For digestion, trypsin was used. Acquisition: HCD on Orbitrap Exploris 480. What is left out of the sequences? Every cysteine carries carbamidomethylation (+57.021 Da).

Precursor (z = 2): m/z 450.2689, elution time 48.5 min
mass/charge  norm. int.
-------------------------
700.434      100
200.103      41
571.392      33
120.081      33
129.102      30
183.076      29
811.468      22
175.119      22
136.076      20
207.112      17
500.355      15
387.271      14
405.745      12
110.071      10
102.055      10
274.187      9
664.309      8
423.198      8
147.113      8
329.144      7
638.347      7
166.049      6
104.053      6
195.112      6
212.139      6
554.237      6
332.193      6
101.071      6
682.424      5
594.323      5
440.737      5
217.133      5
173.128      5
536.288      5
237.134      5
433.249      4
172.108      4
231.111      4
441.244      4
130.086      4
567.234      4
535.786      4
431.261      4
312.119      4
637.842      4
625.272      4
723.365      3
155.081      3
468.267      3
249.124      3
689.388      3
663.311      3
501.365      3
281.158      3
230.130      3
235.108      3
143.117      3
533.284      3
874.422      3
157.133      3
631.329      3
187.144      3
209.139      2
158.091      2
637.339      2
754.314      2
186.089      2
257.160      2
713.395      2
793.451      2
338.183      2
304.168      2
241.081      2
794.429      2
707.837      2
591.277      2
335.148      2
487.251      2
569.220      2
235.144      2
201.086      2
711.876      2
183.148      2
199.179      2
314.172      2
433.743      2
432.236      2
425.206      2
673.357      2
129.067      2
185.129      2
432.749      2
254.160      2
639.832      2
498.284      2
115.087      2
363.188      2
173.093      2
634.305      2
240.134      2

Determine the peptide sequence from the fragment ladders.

The precursor, m/z 450.2689 with charge state 2+, has neutral mass 898.523 Da.

The y series goes from the C-terminus, and its starting value is water plus a proton (19.018):
y1 175.119: +156.101 = R
y2 274.187: +99.068 = V
y3 387.271: +113.084 = L/I
y4 500.355: +113.084 = L/I
y5 571.392: +71.037 = A
y6 700.434: +129.042 = E
How far from the last y ion to MH+? 199.10 = a mass that would fit A + Q

Series: b; read from: N-terminus; start: a proton (1.007):
b2 200.103: +199.096 = a mass that would fit A + Q
b3 329.144: +129.041 = E

From these steps alone: (199.096 Da)EALLVR. Mass does not tell L from I, so L stands for either.

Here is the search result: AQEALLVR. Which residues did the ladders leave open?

Gap 199.096 -> AQ (199.096)
Total: 898.524 Da calculated, 898.523 Da from the precursor.

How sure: 99%
Fragment annotation: {"Q immonium": 101.071, "E immonium": 102.055, "internal AL-CO": 157.133, "y1-NH3": 158.091, "a2": 172.108, "internal EA-CO": 173.093, "y1": 175.119, "b2-NH3": 183.076, "internal AL": 185.129, "b2": 200.103, "internal EA": 201.086, "y2-NH3": 257.160, "y2": 274.187, "b3-NH3": 312.119, "internal EAL": 314.172, "b3": 329.144, "y3": 387.271, "y7-H2O^2+": 405.745, "y4": 500.355, "y5": 571.392, "y6-H2O": 682.424, "y6": 700.434, "y7-NH3": 811.468}
Likely also present: HVADMAEYVGQK (3+, m/z 449.88): y1 147.113, b2 237.134, y3 332.193, b4 423.198, y4 431.261, b5 554.237, y5 594.323, b6 625.272, y6 723.365, b7 754.314